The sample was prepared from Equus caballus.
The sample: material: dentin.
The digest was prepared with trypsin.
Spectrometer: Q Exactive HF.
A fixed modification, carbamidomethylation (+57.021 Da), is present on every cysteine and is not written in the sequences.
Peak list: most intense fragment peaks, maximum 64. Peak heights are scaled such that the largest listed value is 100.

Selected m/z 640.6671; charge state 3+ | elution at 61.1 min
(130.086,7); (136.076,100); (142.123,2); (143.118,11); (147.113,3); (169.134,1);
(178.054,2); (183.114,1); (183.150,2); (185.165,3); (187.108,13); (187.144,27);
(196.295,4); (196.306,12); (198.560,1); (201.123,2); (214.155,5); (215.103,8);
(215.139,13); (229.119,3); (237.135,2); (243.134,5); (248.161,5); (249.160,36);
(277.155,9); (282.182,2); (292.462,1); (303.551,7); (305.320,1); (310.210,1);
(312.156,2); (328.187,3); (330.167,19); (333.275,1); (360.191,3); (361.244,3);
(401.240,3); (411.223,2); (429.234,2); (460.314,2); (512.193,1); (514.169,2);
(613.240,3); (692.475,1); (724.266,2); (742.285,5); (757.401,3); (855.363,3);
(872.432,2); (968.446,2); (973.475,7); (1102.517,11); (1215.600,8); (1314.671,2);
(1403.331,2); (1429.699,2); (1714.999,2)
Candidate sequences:
  YLTLDVLETDCHVLTK (99%)
Elemental formula: C85H138N20O28S; Monoisotopic mass: 1918.9710 Da; Organism: Equus caballus; Measured neutral mass: 1918.979 Da
Ions assigned: 130.086: y1-NH3+, 136.076: Y immonium, 147.113: y1+, 187.108: internal DV-CO, 187.144: internal LT-CO, 201.123: internal LD-CO, 215.103: internal DV, 215.139: internal LT, 229.119: internal LD, 237.135: internal HV, 243.134: internal LE, 248.161: y2+, 249.160: a2+, 277.155: b2+, 312.156: internal TLD-H2O, 328.187: internal LDV, 330.167: internal TLD, 360.191: b3-H2O+, 361.244: y3+, 429.234: internal TLDV, 460.314: y4+, 512.193: internal DCHV, 514.169: internal TDCH, 757.401: y6+, 872.432: y7+, 973.475: y8+, 1102.517: y9+, 1215.600: y10+, 1314.671: y11+, 1429.699: y12+